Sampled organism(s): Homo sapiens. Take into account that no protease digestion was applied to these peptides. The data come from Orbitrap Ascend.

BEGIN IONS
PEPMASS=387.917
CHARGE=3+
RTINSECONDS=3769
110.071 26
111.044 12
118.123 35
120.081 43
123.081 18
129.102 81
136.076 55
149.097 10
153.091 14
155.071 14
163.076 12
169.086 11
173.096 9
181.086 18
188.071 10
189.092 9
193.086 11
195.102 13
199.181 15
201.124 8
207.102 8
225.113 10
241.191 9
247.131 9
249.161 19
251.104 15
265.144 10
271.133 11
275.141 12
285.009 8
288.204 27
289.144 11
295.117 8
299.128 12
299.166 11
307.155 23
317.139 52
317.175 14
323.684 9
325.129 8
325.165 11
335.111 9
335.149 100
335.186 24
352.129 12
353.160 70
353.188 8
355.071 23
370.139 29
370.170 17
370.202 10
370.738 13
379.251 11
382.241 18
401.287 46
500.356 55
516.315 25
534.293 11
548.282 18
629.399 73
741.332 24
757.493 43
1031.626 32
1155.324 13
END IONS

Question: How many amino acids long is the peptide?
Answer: 9 amino acid residues.

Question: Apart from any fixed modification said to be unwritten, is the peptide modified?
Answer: No reportable modification.

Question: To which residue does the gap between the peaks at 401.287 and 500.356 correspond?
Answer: The interval measures 99.069 and matches valine (V), residue mass 99.068.

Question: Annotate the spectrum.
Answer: {"y2 +RI": 288.204, "y3 +L": 401.287, "y4 +V": 500.356, "y5 +E": 629.399, "y6 +K": 757.493, "y6++": 379.251, "y6-NH3++": 370.738, "b2-NH3": 275.141, "b4-NH3": 516.315, "prec-NH3+++": 382.241, "YLKE internal": 534.293, "immonium Y": 136.076}

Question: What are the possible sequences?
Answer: KYLKEVLRI
Match confidence: 0.99

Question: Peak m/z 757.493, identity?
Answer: mz=757.493; ion=y6; description=the last 6 residues (KEVLRI), charge 1+

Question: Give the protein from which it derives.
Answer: Choline kinase alpha (CHKA, P35790), residues 255 to 263.

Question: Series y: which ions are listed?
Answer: y2, y3, y4, y5 and y6.